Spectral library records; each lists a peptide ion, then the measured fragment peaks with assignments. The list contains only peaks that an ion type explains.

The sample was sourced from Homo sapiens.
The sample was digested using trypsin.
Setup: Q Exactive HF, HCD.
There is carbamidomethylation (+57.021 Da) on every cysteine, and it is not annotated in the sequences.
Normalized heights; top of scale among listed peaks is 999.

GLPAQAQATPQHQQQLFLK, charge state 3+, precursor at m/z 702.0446
120.080;573 "imm F"
129.102;604 "y1-H2O"
130.086;297 "y1-NH3"
143.118;999 "a2"
147.112;554 "y1"
171.113;142 "b2"
260.196;324 "y2"
268.164;160 "b3"
297.154;799 "PAQ internal"
339.204;187 "b4"
363.174;146 "PQH internal"
368.191;298 "PAQA internal"
407.265;270 "y3"
496.251;288 "PAQAQ internal"
517.276;174 "QQLF internal"
633.849;431 "y10++"
645.347;370 "y17+++"
684.372;328 "y11++"
775.407;267 "y13-NH3++"
819.440;286 "y14++"
874.957;423 "y15-NH3++"
1041.581;207 "y8"
1266.695;484 "y10"
ID confidence: confident

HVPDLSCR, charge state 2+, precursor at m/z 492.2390
133.043;17 "imm C(cam)"
175.119;80 "y1"
209.139;916 "a2"
213.087;31 "PD internal"
237.134;452 "b2"
318.122;23 "y2-NH3"
374.175;22 "y6++"
405.154;28 "y3-NH3"
413.203;18 "PDLS internal"
535.264;276 "y4"
650.292;33 "y5"
730.321;47 "y6-NH3"
747.344;999 "y6"
846.413;56 "y7"
ID confidence: confident

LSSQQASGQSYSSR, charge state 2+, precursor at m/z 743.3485
136.075;220 "imm Y"
175.118;121 "y1"
201.122;173 "b2"
216.097;154 "ASG internal"
599.276;195 "y5"
727.333;126 "y6"
784.356;388 "y7"
871.391;655 "y8"
942.425;999 "y9"
1070.483;395 "y10"
ID confidence: confident

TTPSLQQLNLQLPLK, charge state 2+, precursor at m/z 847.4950
129.102;263 "y1-H2O"
147.113;421 "y1"
175.108;646 "a2"
185.092;567 "b2-H2O"
203.102;360 "b2"
357.249;999 "y3"
470.332;393 "y4"
746.448;416 "y13++"
825.521;510 "y7"
938.603;343 "y8"
1066.661;500 "y9"
1194.718;366 "y10"
1491.890;285 "y13"
ID confidence: confident